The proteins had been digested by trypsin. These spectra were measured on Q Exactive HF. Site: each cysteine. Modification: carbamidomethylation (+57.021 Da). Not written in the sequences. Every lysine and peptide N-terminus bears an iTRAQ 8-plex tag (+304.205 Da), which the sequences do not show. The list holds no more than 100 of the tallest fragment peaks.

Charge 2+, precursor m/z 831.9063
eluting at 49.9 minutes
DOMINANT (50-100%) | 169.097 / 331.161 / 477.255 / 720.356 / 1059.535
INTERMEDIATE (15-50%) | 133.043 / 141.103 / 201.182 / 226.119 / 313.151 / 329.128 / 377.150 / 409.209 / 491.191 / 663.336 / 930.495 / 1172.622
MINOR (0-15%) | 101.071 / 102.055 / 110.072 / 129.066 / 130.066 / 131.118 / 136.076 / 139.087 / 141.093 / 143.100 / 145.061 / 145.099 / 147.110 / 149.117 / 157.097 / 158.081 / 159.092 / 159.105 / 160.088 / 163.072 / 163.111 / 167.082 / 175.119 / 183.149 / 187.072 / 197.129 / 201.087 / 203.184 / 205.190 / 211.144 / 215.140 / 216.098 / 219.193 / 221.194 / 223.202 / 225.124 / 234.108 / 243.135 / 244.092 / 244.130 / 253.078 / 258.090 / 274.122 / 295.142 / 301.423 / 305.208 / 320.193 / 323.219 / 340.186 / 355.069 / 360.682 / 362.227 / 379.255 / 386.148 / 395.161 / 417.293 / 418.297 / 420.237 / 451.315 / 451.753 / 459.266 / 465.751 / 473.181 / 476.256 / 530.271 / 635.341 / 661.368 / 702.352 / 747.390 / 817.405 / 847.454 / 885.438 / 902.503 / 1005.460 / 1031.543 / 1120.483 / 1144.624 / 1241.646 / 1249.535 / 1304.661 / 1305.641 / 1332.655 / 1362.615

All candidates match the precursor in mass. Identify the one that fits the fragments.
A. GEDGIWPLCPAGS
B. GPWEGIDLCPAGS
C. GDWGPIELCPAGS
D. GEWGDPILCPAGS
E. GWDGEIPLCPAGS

C, namely GDWGPIELCPAGS. Series b and y, matched ions: 9 for A, 8 for B, 13 for C, 8 for D and 10 for E.

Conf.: very strong, 99%
Ions assigned: 331.161 (y4); 477.255 (b2); 720.356 (b4); 1059.535 (b7); 133.043 (imm(C(cam))); 930.495 (b6); 226.119 (int PAG); 663.336 (b3); 1172.622 (b8); 329.128 (int CPA); 313.151 (y4-H2O); 491.191 (y5); 1332.655 (b9); 902.503 (a6); 216.098 (y3-H2O); 362.227 (b1); 340.186 (int PIE); 234.108 (y3); 1304.661 (a9); 159.092 (imm(W)); 102.055 (imm(E)); 1031.543 (a7); 817.405 (b5); 635.341 (a3); 145.061 (y2-H2O); 1144.624 (a8); 386.148 (int CPAG); 473.181 (y5-H2O); 702.352 (b4-H2O); 163.072 (y2)